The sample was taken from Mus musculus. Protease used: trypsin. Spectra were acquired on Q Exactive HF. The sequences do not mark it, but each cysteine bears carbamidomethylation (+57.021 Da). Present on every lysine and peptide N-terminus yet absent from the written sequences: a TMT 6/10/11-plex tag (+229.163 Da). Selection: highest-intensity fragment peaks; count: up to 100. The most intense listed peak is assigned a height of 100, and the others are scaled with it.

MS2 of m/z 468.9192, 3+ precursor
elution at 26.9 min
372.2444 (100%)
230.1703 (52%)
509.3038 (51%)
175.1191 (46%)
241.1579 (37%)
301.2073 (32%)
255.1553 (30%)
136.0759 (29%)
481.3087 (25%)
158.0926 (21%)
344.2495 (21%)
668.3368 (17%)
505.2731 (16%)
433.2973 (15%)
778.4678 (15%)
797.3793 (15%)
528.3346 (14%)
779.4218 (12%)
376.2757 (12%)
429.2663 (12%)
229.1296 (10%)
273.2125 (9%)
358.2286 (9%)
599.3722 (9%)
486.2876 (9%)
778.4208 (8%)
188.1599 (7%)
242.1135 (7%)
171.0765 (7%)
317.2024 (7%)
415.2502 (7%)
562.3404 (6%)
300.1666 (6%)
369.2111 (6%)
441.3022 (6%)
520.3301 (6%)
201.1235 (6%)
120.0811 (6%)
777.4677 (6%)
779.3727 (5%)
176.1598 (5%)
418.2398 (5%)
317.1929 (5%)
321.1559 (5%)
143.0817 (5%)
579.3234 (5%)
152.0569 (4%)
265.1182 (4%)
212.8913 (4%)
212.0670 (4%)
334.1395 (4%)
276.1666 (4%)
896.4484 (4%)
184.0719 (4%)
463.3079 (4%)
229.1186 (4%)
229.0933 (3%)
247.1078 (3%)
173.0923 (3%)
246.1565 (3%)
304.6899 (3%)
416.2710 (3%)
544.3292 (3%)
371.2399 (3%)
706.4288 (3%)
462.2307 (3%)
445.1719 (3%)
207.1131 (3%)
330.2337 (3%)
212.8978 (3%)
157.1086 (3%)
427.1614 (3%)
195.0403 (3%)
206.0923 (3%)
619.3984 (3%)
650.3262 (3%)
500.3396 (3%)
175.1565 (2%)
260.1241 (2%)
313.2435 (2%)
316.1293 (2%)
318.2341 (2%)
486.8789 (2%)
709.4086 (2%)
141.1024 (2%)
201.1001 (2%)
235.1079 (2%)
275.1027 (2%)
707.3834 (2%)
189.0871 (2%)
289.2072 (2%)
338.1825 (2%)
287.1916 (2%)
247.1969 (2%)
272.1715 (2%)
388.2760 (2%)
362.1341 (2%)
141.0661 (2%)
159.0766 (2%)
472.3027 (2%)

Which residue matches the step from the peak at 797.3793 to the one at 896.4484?
A residue mass of 99.0684, that of valine (V), matches the observed gap of 99.0691.

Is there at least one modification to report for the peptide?
None.

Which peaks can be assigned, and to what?
136.0759  Y immonium
143.0817  internal AA
157.1086  y1-H2O
158.0926  y1-NH3
171.0765  internal ST-H2O
173.0923  internal TA
175.1191  y1
189.0871  internal ST
201.1235  internal VE-CO
229.1186  internal VE
229.1296  y2-NH3
230.1703  tag ion
242.1135  internal STA-H2O
246.1565  y2
255.1553  b3²⁺
260.1241  internal STA
273.2125  a1
300.1666  y3-NH3
301.2073  b1
304.6899  b4²⁺
317.1929  y3
344.2495  a2
369.2111  b5²⁺
372.2444  b2
418.2398  y4
481.3087  a3
505.2731  y5
509.3038  b3
650.3262  y6-H2O
668.3368  y6
779.3727  y7-H2O
797.3793  y7
896.4484  y8

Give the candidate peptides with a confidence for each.
AAHVEYSTAAR
ID confidence: firm
Also possible: none

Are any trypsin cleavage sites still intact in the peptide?
No missed cleavages.

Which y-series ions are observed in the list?
y1, y2, y3, y4, y5, y6, y7 and y8.